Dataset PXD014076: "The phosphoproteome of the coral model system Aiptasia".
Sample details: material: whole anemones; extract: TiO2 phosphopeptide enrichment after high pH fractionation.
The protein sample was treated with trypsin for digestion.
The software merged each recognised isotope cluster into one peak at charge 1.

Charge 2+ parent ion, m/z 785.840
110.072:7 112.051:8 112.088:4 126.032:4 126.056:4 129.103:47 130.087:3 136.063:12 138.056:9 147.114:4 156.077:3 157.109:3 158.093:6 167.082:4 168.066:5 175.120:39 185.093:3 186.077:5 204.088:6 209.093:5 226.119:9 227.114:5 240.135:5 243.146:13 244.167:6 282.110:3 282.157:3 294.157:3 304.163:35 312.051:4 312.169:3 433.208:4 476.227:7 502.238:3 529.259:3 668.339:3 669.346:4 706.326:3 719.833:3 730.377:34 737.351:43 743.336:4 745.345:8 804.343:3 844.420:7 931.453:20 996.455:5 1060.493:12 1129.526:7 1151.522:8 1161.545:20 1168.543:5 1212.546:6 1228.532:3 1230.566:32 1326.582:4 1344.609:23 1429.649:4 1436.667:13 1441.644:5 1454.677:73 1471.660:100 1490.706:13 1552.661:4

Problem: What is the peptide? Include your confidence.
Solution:
1. KNS[+79.9663]TESNPSIEER (prob. 0.95)

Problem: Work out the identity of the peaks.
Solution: 112.09 -> R-NH3 immonium; 157.11 -> y1-H2O; 158.09 -> y1-NH3; 175.12 -> y1; 226.12 -> b2-NH3; 243.15 -> b2; 304.16 -> y2; 312.17 -> b3-H3PO4; 433.21 -> y3; 529.26 -> y4-NH3; 730.38 -> y6; 743.34 -> b7-H3PO4; 844.42 -> y7; 931.45 -> y8; 1060.49 -> y9; 1161.55 -> y10; 1230.57 -> y11-H3PO4; 1344.61 -> y12-H3PO4

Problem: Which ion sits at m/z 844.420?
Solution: The ion at m/z 844.420 is y7, corresponding to the last 7 residues (NPSIEER), charge 1+.

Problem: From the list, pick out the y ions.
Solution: y1, y2, y3, y6, y7, y8, y9 and y10.

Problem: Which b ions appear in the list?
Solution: b2.

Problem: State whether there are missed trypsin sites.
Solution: 1 missed, following K1.